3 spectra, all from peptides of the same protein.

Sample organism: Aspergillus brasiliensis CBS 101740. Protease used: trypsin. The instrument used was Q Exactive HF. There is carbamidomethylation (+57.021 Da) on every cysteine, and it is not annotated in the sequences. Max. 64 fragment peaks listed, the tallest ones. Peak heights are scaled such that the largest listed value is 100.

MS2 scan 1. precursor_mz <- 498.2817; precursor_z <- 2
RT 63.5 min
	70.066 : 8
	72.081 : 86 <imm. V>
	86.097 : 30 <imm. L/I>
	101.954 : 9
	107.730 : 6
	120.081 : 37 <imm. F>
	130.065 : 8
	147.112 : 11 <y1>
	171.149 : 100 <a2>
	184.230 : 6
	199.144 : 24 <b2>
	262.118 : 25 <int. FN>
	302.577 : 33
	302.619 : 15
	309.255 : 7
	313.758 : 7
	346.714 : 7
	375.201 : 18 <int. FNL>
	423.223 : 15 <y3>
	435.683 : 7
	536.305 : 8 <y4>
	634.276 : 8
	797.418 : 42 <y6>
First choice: VVFNLFEK
Probability: 98%

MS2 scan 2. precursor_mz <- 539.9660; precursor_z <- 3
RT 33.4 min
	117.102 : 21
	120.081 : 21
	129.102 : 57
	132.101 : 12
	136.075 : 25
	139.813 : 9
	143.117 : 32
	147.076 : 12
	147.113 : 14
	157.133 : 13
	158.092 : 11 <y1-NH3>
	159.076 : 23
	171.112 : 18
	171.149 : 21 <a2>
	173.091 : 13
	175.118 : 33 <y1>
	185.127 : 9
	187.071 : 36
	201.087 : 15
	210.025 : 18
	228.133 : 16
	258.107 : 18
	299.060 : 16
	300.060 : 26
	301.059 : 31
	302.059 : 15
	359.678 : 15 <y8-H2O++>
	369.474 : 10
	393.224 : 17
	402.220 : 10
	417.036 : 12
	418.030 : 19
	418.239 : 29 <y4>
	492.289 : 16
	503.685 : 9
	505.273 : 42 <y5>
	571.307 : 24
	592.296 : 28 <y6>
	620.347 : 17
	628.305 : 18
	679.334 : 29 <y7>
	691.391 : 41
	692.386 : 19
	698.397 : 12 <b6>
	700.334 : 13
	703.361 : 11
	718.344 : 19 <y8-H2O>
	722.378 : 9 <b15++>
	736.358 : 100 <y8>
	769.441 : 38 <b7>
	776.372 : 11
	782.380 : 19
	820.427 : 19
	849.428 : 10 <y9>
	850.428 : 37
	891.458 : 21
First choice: VVKEIEALGSSSGSVR
Probability: 99%

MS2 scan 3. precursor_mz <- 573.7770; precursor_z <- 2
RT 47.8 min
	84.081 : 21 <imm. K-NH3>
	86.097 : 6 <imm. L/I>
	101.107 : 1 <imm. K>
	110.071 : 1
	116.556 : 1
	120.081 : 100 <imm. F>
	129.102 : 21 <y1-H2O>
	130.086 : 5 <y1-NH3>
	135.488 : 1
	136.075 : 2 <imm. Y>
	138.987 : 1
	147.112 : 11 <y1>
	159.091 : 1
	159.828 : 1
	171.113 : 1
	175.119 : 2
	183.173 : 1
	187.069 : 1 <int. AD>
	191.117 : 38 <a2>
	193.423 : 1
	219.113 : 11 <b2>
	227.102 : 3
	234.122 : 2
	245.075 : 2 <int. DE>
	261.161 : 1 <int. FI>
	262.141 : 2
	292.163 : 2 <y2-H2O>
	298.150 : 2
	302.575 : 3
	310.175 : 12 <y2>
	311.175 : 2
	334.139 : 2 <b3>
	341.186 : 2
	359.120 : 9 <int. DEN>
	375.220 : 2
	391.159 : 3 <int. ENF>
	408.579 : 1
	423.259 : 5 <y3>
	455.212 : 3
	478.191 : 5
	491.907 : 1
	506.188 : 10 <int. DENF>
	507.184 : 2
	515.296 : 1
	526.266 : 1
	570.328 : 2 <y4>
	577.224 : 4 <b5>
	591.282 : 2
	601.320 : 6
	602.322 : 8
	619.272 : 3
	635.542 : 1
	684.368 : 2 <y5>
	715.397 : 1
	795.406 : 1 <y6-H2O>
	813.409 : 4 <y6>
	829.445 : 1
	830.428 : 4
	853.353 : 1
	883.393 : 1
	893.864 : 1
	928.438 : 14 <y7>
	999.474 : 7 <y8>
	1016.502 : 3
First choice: FADENFIYK
Probability: 99%

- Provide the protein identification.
  Peptidyl-prolyl cis-trans isomerase (ASPBRDRAFT_42598, A0A1L9UMX5).

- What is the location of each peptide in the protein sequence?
  VVFNLFEK (26-33), FADENFIYK (89-97), VVKEIEALGSSSGSVR (146-161).

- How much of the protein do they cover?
  The covered part amounts to 33 of 174 residues (19%).